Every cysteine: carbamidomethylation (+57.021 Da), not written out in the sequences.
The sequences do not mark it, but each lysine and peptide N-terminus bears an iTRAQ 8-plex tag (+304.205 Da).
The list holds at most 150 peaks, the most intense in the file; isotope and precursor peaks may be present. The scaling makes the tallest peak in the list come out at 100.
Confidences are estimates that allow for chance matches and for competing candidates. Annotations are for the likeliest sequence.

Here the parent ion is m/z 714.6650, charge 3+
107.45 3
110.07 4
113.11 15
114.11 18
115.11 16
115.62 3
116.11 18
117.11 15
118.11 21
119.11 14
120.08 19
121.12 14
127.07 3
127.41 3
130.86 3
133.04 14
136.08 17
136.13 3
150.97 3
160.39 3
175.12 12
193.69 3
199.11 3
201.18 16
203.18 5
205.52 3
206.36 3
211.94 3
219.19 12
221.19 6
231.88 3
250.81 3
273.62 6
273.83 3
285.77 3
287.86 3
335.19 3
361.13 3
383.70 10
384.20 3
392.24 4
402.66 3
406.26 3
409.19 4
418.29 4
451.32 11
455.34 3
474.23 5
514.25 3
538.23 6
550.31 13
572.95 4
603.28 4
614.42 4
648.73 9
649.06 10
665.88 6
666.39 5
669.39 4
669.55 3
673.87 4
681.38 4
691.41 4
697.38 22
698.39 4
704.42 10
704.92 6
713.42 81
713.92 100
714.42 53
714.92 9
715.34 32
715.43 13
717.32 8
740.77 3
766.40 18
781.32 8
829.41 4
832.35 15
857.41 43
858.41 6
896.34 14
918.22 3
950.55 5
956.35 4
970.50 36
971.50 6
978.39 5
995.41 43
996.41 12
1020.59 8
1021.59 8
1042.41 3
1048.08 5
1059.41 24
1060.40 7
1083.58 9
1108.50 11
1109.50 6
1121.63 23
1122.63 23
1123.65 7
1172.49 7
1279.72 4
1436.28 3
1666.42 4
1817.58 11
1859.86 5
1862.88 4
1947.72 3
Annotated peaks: 175.12: y1, 409.19: y3, 538.23: y4, 781.32: y6, 896.34: y7, 1059.41: y8, 1172.49: y9, 392.24: b1, 550.31: b3, 697.38: b4, 857.41: b5, 970.50: b6, 1083.58: b7, 474.23: y4-CH4SO, 603.28: y5-CH4SO, 717.32: y6-CH4SO, 832.35: y7-CH4SO, 995.41: y8-CH4SO, 1108.50: y9-CH4SO, 669.39: a4, 829.41: a5, 133.04: imm(C(cam)), 136.08: imm(Y), 113.11: reporter, 114.11: reporter, 115.11: reporter, 116.11: reporter, 117.11: reporter, 118.11: reporter, 119.11: reporter, 121.12: reporter, 698.39: b4 isotope, 858.41: b5 isotope, 971.50: b6 isotope, 996.41: y8-CH4SO isotope, 1060.40: y8 isotope, 1109.50: y9-CH4SO isotope
First choice: STGFCLIYDNEESM[+15.9949]R - 0.99
Modified residues: oxidation on M14; Elemental formula: C83[13C]7H140N23[15N]O32S2; Bond coverage: 11 of 14

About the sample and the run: The sample was prepared from Phaeodactylum tricornutum. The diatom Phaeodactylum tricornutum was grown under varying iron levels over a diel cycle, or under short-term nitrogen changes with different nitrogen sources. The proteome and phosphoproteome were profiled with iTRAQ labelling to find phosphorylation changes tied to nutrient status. Recorded for this sample: material: cells; fraction: fraction 2. Instrument = LTQ Orbitrap Velos.